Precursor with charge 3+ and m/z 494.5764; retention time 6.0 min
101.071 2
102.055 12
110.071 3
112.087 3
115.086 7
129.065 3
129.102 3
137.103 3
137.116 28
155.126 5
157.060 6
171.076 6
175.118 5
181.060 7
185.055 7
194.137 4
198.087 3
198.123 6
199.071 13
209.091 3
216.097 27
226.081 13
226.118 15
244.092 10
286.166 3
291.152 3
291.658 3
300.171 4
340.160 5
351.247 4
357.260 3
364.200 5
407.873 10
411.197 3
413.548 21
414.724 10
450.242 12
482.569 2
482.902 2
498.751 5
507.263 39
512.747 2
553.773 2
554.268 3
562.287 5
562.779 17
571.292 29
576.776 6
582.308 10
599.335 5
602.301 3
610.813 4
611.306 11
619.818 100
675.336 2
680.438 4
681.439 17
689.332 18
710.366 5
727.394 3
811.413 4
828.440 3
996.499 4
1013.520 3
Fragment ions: y1 +R at 175.118, y5 at 599.335, y5++ at 300.171, y7 +GA at 727.394, y7++ at 364.200, y8 +T at 828.440, y8++ at 414.724, y9++ +A at 450.242, y10 +N at 1013.520, y10++ at 507.263, y11++ +Q at 571.292, y12++ +P at 619.818, y12+++ at 413.548, b2 +NE at 244.092, y5-NH3 at 582.308, y5-NH3++ at 291.658, y7-NH3 at 710.366, y8-NH3 at 811.413, y10-NH3 at 996.499, y10-NH3++ at 498.751, y11-H2O++ at 562.287, y11-NH3++ at 562.779, y12-H2O++ at 610.813, y12-NH3++ at 611.306, y13-H2O++ at 675.336, b2-H2O at 226.081, a2 at 216.097, GA internal at 129.065, PQ-CO internal at 198.123, PQ internal at 226.118, PQN internal at 340.160, PQNA internal at 411.197, immonium Q at 101.071, immonium E at 102.055, immonium R-NH3 at 112.087
Proposed peptides:
* NEPQNATGAPGRNR 99%
Mass error: -3.9 ppm
Intensity explained: 69%
Protein's organism: Homo sapiens
Observed mass: 1480.707 Da
Order not fixed by the main ion series: N1-E2, G8-A9, P10-N13

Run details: This sample is of Homo sapiens origin. Conditions of this sample: strain: HEK293; material: cells; extract: total proteome; method: SILAC labelling; fraction: 11. Peptides were produced with trypsin as the protease. Frag. method: HCD.